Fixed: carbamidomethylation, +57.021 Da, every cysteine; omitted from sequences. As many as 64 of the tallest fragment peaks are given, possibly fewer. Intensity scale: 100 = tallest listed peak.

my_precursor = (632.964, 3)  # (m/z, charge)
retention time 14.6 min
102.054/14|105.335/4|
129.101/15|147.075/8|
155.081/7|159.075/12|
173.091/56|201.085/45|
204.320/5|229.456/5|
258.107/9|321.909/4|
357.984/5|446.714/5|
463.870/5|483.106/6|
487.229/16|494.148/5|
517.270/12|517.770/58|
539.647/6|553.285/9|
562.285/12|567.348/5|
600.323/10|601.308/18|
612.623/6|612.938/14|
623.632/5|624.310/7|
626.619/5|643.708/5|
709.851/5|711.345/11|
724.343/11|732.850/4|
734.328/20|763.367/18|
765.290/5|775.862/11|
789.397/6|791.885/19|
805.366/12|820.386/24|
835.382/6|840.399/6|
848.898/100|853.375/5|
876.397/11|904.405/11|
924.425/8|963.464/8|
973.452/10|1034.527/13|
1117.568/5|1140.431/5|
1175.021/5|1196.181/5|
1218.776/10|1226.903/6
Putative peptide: AEGGGGGGRPGAPAAGDGKTEQ
Estimated confidence: 99%
Runners-up: n/a
PTMs: none; Elemental formula: C75H121N27O31; Intensity explained: 54%; Protein: Heterogeneous nuclear ribonucleoprotein U (HNRNPU, Q00839); Residues: 216-237; Stretches of unproven order: A1-E2, G6-A12, G16-D17, G18-E21
What each peak is: 102.054: imm. E | 147.075: y1 | 155.081: internal PG | 173.091: a2 | 201.085: b2 | 258.107: b3 | 487.229: y10^2+ | 562.285: y5 | 734.328: y7 | 763.367: y17^2+ | 791.885: y18^2+ | 805.366: y8 | 820.386: y19^2+ | 835.382: b11-18 | 848.898: y20^2+ | 876.397: y9 | 904.405: y21-18^2+ | 924.425: b12 | 973.452: y10

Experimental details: In terms of species, the sample is from Homo sapiens. The spectra were recorded with HCD fragmentation.